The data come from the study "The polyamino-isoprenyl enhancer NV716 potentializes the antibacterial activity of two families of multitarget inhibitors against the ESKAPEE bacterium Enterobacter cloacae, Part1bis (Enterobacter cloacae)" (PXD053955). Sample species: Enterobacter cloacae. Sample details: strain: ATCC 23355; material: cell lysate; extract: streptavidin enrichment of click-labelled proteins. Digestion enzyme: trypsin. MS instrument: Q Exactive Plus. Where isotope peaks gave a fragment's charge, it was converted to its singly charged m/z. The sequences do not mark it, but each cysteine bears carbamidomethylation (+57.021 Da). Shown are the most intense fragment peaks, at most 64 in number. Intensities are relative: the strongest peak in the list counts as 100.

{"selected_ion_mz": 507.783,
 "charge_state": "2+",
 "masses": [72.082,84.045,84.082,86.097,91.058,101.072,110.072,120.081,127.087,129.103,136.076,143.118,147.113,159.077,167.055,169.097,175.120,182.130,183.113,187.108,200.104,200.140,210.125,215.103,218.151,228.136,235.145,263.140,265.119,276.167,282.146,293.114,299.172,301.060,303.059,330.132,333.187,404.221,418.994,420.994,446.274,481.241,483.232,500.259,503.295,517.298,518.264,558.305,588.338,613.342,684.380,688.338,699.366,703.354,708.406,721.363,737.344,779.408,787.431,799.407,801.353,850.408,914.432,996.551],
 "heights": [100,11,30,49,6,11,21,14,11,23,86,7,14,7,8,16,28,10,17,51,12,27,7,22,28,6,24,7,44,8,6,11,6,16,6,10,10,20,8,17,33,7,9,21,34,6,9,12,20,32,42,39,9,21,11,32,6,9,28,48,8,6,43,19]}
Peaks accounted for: y1 +K at 147.11 | y2 +A at 218.15 | y4 +AD at 404.22 | y5 +I at 517.30 | y6 +A at 588.34 | y8 +AQ at 787.43 | b2 +QV at 228.14 | b3 +A at 299.17 | y1-18 at 129.10 | y7-17 at 699.37 | b2-18 at 210.13 | b3-17 at 282.15 | b5-17 at 481.24 | b8-18 at 779.41 | a1 at 101.07 | a2 at 200.14 | imm V at 72.08 | imm Q-17 at 84.05 | imm K-17 at 84.08 | imm L/I at 86.10
Proposed sequence: QVAQAIADAK - 99%
PTMs: none; Explained intensity: 32%; Bond coverage: 7 of 9; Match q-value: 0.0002; Species: Enterobacter cloacae; Observed mass: 1013.551 Da